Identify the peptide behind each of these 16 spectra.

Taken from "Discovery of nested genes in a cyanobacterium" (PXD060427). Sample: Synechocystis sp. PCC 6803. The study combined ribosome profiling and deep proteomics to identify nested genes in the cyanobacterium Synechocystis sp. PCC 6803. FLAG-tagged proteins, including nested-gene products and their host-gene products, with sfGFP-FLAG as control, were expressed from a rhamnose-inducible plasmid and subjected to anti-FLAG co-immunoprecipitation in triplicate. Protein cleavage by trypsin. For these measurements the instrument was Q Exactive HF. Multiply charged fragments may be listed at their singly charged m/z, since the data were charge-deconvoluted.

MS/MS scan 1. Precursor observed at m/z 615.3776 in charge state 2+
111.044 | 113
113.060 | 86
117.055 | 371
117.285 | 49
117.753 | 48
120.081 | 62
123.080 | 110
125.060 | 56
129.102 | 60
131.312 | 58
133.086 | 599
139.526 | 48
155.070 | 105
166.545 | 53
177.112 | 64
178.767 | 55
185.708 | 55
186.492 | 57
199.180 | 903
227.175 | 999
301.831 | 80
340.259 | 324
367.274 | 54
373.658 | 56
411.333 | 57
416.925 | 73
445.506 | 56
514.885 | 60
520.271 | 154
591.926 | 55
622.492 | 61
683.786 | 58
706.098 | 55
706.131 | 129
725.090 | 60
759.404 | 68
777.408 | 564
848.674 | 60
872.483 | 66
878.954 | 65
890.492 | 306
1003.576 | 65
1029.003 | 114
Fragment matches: 520.271 y5; 777.408 y8 +GTV; 890.492 y9 +L; 1003.576 y10 +I; 227.175 b2 +LI; 340.259 b3 +I; 129.102 y1-H2O; 759.404 y8-H2O; 872.483 y9-H2O; 199.180 a2
ID: LIILGTVTANSK
Assignment confidence: strong
Mass error: +1.3 ppm
Observed mass: 1228.741 Da

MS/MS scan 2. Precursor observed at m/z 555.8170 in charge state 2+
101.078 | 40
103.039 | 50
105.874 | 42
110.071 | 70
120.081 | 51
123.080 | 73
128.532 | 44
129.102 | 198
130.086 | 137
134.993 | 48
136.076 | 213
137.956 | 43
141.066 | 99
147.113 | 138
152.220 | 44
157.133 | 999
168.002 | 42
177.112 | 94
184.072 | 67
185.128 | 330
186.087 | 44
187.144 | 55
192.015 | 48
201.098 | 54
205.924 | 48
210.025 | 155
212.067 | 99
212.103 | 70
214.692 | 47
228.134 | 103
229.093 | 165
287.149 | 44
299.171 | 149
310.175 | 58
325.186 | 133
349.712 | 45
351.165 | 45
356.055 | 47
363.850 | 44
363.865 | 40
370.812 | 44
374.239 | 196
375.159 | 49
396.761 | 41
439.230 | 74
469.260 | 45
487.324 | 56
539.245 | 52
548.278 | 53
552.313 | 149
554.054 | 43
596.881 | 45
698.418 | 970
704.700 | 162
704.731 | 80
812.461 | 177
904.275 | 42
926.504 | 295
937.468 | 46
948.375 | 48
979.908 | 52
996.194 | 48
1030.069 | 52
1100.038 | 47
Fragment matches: 147.113 y1 +K; 374.239 y3 +NI; 487.324 y4 +I; 698.418 y6 +PN; 349.712 y6^2; 812.461 y7 +N; 926.504 y8 +N; 185.128 b2 +AL; 299.171 b3 +N; 129.102 y1-H2O; 130.086 y1-NH3; 157.133 a2; 201.098 internal NN-CO; 212.103 internal NP; 228.134 internal LN; 229.093 internal NN; 325.186 internal PNI; 439.230 internal LNNP; 552.313 internal PNINI
ID: ALNNPNINIK
Assignment confidence: very strong
Mass error: +0.1 ppm
Observed mass: 1109.619 Da

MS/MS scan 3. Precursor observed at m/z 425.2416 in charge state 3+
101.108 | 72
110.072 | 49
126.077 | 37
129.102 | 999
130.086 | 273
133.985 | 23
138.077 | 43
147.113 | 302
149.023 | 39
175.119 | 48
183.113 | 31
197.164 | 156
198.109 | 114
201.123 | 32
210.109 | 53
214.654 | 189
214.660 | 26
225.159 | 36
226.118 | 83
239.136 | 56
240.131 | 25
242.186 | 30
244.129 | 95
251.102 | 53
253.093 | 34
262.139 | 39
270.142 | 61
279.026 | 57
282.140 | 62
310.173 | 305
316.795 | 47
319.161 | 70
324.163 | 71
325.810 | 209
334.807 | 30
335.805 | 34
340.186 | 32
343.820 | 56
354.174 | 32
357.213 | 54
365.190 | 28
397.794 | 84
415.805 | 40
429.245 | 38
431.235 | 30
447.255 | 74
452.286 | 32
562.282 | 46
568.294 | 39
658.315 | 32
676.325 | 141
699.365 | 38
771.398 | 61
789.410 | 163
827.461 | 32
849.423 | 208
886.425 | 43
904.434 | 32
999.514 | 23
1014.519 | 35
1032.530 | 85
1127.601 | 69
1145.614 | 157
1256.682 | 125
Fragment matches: 147.113 y1 +K; 1032.530 y9; 1145.614 y10 +I; 242.186 b2 +KI; 1127.601 b10; 129.102 y1-H2O; 130.086 y1-NH3; 1014.519 y9-H2O; 225.159 b2-NH3; 101.108 a1
ID: KIIGDLSDREK
Assignment confidence: strong
Mass error: -0.6 ppm
Observed mass: 1272.703 Da

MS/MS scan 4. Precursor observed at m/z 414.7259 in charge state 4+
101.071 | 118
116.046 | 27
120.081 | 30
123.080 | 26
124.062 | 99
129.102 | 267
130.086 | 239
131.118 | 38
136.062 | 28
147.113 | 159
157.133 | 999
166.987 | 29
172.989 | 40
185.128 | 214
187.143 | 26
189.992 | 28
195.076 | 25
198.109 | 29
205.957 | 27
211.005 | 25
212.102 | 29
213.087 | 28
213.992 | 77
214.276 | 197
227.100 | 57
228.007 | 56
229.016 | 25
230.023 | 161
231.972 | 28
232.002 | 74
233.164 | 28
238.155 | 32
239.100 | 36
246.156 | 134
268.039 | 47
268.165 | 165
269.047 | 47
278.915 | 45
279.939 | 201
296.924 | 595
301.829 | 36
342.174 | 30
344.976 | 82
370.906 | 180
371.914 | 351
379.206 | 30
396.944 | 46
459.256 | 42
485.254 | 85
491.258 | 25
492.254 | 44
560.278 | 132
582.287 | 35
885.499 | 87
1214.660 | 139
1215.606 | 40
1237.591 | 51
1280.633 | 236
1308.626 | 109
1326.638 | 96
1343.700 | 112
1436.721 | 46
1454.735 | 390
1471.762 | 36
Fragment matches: 147.113 y1 +K; 459.256 y5; 885.499 y8 +RNR; 1214.660 y11 +TID; 1343.700 y12 +E; 1471.762 y13 +Q; 491.258 y13^3; 185.128 b2 +AL; 129.102 y1-H2O; 130.086 y1-NH3; 492.254 y9-NH3^2; 1454.735 y13-NH3; 157.133 a2; 101.071 Q immonium
ID: ALQETIDRNRPSGAK
Assignment confidence: strong
Mass error: -0.4 ppm
Observed mass: 1654.874 Da

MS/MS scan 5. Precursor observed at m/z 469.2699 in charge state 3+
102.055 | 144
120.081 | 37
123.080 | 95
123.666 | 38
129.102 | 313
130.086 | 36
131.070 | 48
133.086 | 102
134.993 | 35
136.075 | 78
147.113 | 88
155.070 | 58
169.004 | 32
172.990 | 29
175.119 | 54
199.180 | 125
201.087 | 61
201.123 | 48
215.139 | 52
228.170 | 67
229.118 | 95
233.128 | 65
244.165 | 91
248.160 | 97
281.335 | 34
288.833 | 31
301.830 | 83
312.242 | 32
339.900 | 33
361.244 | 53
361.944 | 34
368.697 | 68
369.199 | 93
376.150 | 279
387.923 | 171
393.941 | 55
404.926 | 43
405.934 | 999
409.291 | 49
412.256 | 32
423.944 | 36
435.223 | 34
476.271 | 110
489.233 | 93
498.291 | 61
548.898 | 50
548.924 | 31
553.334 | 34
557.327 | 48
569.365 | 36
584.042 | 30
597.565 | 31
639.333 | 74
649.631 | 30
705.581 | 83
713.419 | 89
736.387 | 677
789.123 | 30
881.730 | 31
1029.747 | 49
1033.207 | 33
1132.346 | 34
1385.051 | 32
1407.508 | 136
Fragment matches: 147.113 y1 +K; 248.160 y2 +T; 361.244 y3 +L; 476.271 y4 +D; 639.333 y5 +Y; 736.387 y6 +P; 368.697 y6^2; 228.170 b2 +VK; 569.365 b5 +VEL; 129.102 y1-H2O; 130.086 y1-NH3; 376.150 internal PYD; 489.233 internal PYDL; 102.055 E immonium; 136.075 Y immonium
ID: VKVELTPYDLTK
Assignment confidence: very strong
Mass error: +1.0 ppm
Observed mass: 1404.788 Da

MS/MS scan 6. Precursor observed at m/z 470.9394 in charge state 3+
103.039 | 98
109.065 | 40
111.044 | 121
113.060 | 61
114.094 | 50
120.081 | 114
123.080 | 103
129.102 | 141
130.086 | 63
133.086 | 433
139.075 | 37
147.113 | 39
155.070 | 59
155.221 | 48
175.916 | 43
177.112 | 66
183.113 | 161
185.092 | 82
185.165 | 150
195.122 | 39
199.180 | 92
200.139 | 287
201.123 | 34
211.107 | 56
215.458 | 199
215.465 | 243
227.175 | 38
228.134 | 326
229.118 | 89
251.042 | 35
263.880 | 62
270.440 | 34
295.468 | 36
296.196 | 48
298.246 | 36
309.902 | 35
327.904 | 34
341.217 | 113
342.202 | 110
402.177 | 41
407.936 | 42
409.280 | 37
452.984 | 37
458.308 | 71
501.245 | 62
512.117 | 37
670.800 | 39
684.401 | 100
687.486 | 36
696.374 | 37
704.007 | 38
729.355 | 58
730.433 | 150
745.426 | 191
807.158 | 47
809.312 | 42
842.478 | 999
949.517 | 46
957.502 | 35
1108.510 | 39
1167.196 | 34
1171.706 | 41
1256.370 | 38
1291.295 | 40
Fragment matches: 147.113 y1 +K; 745.426 y6; 842.478 y7 +P; 957.502 y8 +D; 228.134 b2 +IN; 341.217 b3 +L; 129.102 y1-H2O; 130.086 y1-NH3; 211.107 b2-NH3; 200.139 a2; 342.202 internal LLD; 696.374 internal PPEMIK
ID: INLLDPPEMIKK
Assignment confidence: very strong
Mass error: +0.8 ppm
Observed mass: 1409.796 Da

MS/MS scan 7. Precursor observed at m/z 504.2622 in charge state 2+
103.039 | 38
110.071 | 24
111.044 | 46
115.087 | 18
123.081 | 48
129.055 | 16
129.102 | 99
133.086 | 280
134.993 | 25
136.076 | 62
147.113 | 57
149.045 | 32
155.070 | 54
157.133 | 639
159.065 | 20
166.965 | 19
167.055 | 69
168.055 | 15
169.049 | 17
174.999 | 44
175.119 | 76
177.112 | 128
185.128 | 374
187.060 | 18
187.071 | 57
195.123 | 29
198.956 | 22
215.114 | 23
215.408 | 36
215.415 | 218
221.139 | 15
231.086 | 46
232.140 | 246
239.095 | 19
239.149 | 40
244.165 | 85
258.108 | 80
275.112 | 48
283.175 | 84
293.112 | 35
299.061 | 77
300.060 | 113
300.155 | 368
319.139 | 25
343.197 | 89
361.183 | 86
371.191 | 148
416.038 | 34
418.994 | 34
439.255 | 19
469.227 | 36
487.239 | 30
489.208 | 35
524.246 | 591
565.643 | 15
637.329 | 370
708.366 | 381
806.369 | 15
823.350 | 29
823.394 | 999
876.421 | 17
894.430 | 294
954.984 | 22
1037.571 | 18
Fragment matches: 175.119 y1 +R; 232.140 y2 +G; 361.183 y3 +E; 524.246 y4 +Y; 637.329 y5 +I; 708.366 y6 +A; 823.394 y7 +D; 894.430 y8 +A; 185.128 b2 +LA; 300.155 b3 +D; 371.191 b4 +A; 215.114 y2-NH3; 806.369 y7-NH3; 876.421 y8-H2O; 157.133 a2; 343.197 a4; 187.071 internal AD; 258.108 internal ADA; 293.112 internal YE; 136.076 Y immonium
ID: LADAIYEGR
Assignment confidence: very strong
Mass error: +1.5 ppm
Observed mass: 1006.510 Da

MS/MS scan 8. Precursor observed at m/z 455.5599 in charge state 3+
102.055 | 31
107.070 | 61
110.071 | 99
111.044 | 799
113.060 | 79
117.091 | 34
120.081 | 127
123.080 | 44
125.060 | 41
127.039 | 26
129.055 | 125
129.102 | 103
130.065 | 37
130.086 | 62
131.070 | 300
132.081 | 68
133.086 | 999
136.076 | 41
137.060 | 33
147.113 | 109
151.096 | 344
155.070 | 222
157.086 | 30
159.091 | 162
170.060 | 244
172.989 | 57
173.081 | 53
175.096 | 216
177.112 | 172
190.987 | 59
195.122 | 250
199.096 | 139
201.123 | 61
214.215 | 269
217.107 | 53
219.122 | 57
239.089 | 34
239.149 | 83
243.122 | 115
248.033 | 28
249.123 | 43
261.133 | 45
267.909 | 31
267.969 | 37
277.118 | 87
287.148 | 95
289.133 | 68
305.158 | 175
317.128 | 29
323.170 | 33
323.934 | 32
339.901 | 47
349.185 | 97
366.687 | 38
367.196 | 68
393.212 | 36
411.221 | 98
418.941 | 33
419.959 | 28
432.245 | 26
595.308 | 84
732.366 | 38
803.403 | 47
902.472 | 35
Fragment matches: 147.113 y1 +K; 432.245 y4 +GVE; 595.308 y5 +Y; 732.366 y6 +H; 366.687 y6^2; 803.403 y7 +A; 902.472 y8 +V; 129.102 y1-H2O; 130.086 y1-NH3; 102.055 E immonium; 110.071 H immonium; 120.081 F immonium; 136.076 Y immonium; 159.091 W immonium
ID: WFEVAHYGVEK
Assignment confidence: strong
Mass error: +1.3 ppm
Observed mass: 1363.658 Da

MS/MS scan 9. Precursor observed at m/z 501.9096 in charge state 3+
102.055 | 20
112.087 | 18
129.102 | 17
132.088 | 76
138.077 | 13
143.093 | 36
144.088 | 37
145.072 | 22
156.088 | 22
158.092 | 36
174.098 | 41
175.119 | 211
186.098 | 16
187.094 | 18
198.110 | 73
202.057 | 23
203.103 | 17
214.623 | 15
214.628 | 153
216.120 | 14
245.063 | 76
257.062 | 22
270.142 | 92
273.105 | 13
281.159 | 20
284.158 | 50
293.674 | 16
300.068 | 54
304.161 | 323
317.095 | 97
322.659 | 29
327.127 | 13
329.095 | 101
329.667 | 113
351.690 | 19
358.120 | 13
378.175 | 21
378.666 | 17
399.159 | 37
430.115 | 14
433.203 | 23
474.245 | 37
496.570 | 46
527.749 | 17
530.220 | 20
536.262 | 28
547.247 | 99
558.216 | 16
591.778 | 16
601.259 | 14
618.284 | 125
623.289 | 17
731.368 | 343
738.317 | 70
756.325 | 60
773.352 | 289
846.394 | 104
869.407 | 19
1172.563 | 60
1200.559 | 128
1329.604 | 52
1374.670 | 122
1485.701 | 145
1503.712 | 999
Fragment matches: 175.119 y1 +R; 304.161 y2 +E; 433.203 y3 +E; 547.247 y4 +N; 618.284 y5 +A; 731.368 y6 +L; 846.394 y7 +D; 1374.670 y11; 329.667 b5^2; 773.352 b6 +D; 536.262 b9^2 +LAN; 1200.559 b10 +E; 1329.604 b11 +E; 158.092 y1-NH3; 530.220 y4-NH3; 601.259 y5-NH3; 756.325 b6-NH3; 378.175 b6-H2O^2; 378.666 b6-NH3^2; 869.407 b7-NH3; 527.749 b9-NH3^2; 591.778 b10-H2O^2; 102.055 a1; 203.103 a2; 1172.563 a10; 1503.712 p; 112.087 R-NH3 immonium
ID: ETRRDDLANEER
Assignment confidence: very strong
Mass error: -0.2 ppm
Observed mass: 1502.707 Da

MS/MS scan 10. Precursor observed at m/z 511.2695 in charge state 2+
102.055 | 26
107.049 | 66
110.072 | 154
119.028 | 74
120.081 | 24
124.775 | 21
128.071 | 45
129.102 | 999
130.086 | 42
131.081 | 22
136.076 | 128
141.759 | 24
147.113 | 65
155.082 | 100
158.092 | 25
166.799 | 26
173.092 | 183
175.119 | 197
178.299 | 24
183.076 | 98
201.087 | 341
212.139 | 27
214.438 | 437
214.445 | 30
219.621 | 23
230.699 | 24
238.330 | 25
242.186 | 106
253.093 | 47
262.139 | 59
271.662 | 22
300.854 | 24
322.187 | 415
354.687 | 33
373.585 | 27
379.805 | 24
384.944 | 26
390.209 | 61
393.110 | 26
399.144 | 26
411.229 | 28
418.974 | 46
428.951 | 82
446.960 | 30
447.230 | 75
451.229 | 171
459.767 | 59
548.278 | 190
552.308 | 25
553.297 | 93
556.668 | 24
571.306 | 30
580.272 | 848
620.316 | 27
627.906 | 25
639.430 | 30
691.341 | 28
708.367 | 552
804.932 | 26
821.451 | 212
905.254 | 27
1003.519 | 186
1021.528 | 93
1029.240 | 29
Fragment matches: 175.119 y1 +R; 322.187 y2 +F; 451.229 y3 +E; 580.272 y4 +E; 708.367 y5 +K; 354.687 y5^2; 821.451 y6 +L; 411.229 y6^2; 201.087 b2 +EA; 571.306 b5 +LKE; 158.092 y1-NH3; 691.341 y5-NH3; 183.076 b2-H2O; 553.297 b5-H2O; 102.055 a1; 173.092 a2; 1021.528 p; 242.186 internal LK; 120.081 F immonium
ID: EALKEEFR
Assignment confidence: very strong
Mass error: +0.4 ppm
Observed mass: 1020.524 Da

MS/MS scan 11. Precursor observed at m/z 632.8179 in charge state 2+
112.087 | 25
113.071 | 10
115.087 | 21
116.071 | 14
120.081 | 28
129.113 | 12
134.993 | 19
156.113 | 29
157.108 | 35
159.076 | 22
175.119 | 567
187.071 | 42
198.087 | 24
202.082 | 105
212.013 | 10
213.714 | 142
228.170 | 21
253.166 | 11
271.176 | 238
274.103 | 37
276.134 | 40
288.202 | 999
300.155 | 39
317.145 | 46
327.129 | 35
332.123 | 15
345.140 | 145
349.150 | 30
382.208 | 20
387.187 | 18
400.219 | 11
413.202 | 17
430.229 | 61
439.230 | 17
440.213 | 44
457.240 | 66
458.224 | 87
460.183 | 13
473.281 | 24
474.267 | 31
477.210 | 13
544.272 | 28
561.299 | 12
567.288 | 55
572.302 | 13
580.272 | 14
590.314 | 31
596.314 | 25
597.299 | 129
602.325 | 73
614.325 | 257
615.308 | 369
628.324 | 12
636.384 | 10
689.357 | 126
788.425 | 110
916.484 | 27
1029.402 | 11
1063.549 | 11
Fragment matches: 175.119 y1 +R; 288.202 y2 +L; 473.281 y4 +AN; 602.325 y5 +E; 689.357 y6 +S; 788.425 y7 +V; 916.484 y8 +Q; 1063.549 y9 +F; 202.082 b2 +SN; 349.150 b3 +F; 477.210 b4 +Q; 157.108 y1-H2O; 271.176 y2-NH3; 332.123 b3-NH3; 460.183 b4-NH3; 276.134 internal FQ; 387.187 internal VSEA; 112.087 R-NH3 immonium; 120.081 F immonium; 129.113 R immonium
ID: SNFQVSEANLR
Assignment confidence: very strong
Mass error: +0.4 ppm
Observed mass: 1263.621 Da

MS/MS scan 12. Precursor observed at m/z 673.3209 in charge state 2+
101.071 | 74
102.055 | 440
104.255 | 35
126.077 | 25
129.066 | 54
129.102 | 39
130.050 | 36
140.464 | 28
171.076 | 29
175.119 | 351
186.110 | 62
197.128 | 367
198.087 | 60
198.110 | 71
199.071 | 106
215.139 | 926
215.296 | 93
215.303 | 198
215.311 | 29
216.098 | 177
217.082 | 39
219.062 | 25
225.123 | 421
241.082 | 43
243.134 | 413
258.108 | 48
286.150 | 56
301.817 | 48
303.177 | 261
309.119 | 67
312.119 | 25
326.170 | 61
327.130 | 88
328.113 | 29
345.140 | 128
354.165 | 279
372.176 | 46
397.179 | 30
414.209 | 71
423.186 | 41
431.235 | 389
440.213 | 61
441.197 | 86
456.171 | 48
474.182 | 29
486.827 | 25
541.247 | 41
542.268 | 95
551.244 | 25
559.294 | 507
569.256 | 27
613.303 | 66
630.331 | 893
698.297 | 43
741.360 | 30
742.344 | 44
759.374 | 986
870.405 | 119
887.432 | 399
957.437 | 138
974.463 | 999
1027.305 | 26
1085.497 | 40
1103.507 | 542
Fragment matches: 175.119 y1 +R; 303.177 y2 +Q; 431.235 y3 +Q; 559.294 y4 +Q; 630.331 y5 +A; 759.374 y6 +E; 887.432 y7 +Q; 974.463 y8 +S; 1103.507 y9 +E; 243.134 b2 +EL; 372.176 b3 +E; 286.150 y2-NH3; 414.209 y3-NH3; 542.268 y4-NH3; 613.303 y5-NH3; 741.360 y6-H2O; 742.344 y6-NH3; 870.405 y7-NH3; 957.437 y8-NH3; 1085.497 y9-H2O; 225.123 b2-H2O; 354.165 b3-H2O; 441.197 b4-H2O; 569.256 b5-H2O; 698.297 b6-H2O; 102.055 a1; 215.139 a2; 198.087 internal SQ-H2O; 199.071 internal ES-H2O; 216.098 internal SQ; 217.082 internal ES; 258.108 internal QE; 327.130 internal ESQ-H2O; 345.140 internal ESQ; 474.182 internal ESQE; 101.071 Q immonium
ID: ELESQEAQQQR
Assignment confidence: very strong
Mass error: +0.2 ppm
Observed mass: 1344.627 Da

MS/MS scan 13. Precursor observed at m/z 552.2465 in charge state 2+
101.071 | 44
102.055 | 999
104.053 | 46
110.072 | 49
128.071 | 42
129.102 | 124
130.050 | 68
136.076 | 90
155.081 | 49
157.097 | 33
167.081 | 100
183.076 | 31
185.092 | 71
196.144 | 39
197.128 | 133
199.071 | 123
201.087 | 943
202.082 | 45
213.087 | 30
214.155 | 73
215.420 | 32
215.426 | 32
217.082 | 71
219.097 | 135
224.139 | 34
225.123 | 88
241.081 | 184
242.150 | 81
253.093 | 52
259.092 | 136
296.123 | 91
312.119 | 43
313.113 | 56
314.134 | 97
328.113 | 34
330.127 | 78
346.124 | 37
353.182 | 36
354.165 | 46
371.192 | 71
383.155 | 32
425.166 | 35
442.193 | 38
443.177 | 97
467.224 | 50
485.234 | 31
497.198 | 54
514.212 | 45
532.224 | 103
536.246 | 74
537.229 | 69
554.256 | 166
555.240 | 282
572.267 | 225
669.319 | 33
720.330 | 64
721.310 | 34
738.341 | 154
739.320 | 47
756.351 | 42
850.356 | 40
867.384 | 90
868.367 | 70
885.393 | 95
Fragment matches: 219.097 y2 +EA; 532.224 y5 +PSE; 242.150 b2 +QL; 371.192 b3 +E; 485.234 b4 +N; 572.267 b5 +S; 669.319 b6 +P; 756.351 b7 +S; 885.393 b8 +E; 201.087 y2-H2O; 330.127 y3-H2O; 514.212 y5-H2O; 224.139 b2-H2O; 225.123 b2-NH3; 353.182 b3-H2O; 354.165 b3-NH3; 467.224 b4-H2O; 554.256 b5-H2O; 555.240 b5-NH3; 738.341 b7-H2O; 739.320 b7-NH3; 867.384 b8-H2O; 868.367 b8-NH3; 101.071 a1; 214.155 a2; 157.097 internal SP-CO; 167.081 internal SP-H2O; 185.092 internal SP; 199.071 internal SE-H2O; 202.082 internal NS; 217.082 internal SE; 241.081 internal EE-H2O; 259.092 internal EE; 296.123 internal PSE-H2O; 314.134 internal PSE; 328.113 internal SEE-H2O; 346.124 internal SEE; 443.177 internal PSEE; 102.055 E immonium
ID: QLENSPSEEA
Assignment confidence: very strong
Mass error: +0.5 ppm
Observed mass: 1102.478 Da

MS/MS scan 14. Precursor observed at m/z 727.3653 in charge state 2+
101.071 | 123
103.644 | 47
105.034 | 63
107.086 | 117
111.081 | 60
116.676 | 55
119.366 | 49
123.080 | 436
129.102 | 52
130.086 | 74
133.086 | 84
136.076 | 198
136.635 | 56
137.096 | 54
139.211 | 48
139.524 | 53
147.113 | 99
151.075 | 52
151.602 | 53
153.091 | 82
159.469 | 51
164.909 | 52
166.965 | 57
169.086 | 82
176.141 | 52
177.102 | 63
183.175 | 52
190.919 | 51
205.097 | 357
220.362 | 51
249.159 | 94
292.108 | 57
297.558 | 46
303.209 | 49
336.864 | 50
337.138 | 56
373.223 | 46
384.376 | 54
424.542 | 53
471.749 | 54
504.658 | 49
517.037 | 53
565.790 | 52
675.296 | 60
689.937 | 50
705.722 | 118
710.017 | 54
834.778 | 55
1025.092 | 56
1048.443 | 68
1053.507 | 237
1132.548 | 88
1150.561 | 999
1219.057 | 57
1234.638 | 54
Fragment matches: 147.113 y1 +K; 1053.507 y9; 1150.561 y10 +P; 205.097 b2 +GF; 129.102 y1-H2O; 130.086 y1-NH3; 1132.548 y10-H2O; 177.102 a2; 675.296 internal PPYEST; 136.076 Y immonium
ID: GFVPPYESTVTEK
Assignment confidence: strong
Mass error: +1.6 ppm
Observed mass: 1452.716 Da

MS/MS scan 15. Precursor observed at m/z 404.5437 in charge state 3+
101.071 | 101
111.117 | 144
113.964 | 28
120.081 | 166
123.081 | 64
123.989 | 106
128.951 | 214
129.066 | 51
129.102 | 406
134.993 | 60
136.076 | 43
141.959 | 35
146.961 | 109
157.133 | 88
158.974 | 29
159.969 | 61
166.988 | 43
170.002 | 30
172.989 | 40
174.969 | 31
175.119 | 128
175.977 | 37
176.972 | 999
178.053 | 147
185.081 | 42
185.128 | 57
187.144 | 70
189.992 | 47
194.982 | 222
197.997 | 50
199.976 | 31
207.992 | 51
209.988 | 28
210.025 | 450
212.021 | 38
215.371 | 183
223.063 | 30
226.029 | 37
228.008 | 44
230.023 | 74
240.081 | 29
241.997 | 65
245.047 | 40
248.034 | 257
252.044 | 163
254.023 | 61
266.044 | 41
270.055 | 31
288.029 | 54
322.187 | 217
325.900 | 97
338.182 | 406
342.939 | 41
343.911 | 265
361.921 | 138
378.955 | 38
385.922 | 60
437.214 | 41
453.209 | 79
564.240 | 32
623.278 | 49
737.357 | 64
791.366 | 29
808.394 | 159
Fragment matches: 175.119 y1 +R; 338.182 y2 +Y; 453.209 y3 +D; 737.357 y6 +GVQ; 808.394 y7 +A; 129.066 b2 +AG; 564.240 y4-NH3; 791.366 y7-NH3; 101.071 a2; 120.081 F immonium; 136.076 Y immonium
ID: AGFKAGVQDYR
Assignment confidence: very strong
Mass error: -0.2 ppm
Observed mass: 1210.609 Da

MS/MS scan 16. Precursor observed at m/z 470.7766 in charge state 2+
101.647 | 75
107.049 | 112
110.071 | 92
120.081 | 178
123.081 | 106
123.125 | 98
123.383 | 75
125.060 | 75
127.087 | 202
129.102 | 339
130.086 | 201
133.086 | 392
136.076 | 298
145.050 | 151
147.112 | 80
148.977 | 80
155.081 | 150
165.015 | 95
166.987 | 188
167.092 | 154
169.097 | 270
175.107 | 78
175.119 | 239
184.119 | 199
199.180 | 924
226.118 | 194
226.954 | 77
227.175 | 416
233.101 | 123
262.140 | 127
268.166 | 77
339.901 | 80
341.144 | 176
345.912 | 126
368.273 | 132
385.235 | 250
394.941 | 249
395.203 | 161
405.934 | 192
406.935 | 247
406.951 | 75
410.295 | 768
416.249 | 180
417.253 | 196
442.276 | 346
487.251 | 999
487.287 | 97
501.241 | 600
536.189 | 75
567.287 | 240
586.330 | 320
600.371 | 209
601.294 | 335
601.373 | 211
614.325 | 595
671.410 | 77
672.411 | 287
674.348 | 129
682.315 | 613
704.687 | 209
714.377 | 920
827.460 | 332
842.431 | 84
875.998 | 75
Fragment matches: 175.119 y1 +R; 714.377 y6; 827.460 y7 +L; 227.175 b2 +IL; 199.180 a2
ID: ILPDVEVR
Assignment confidence: strong
Mass error: -0.3 ppm
Observed mass: 939.539 Da